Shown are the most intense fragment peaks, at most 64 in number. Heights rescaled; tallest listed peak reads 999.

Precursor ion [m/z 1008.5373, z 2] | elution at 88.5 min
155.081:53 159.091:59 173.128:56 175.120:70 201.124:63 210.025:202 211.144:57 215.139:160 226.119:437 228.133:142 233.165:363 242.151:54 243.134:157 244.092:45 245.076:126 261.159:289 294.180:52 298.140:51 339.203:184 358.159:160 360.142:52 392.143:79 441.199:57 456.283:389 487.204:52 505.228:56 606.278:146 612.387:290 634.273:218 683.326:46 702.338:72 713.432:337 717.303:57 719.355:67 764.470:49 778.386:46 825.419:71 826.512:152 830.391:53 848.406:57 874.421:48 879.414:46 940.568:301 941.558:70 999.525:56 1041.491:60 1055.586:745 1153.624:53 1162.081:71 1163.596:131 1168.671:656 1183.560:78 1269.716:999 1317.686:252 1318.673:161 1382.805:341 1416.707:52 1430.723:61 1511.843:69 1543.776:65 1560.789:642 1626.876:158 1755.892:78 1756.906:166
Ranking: {"LFEDELTLDNLTRPQLV": 0.99}
Elemental formula: C90H146N22O30 | Error: +1.3 ppm | Explained intensity: 76% | Cleavages seen: 12 of 16
Fragment ions:
1269.716: y11
1055.586: y9
1168.671: y10
1560.789: b13
226.119: int. PQ
456.283: y4
233.165: a2
1382.805: y12
713.432: y6
940.568: y8
612.387: y5
261.159: b2
634.273: b5
339.203: int. PQL
358.159: int. DEL
215.139: int. LT
1626.876: y14
243.134: int. EL
826.512: y7
606.278: a5
228.133: int. NL
245.076: int. ED
392.143: int. FED
1511.843: y13
1543.776: b13-NH3
848.406: b7
505.228: b4
999.525: p-H2O++
242.151: int. QL
830.391: b7-H2O
487.204: int. EDEL

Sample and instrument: organism=Homo sapiens. Sample details: material: lung tissue; clinical group: lung adenocarcinoma tumor; method: nanoLC-MS/MS, Q Exactive Plus, data-dependent, label-free. Ion dissociation was performed by HCD.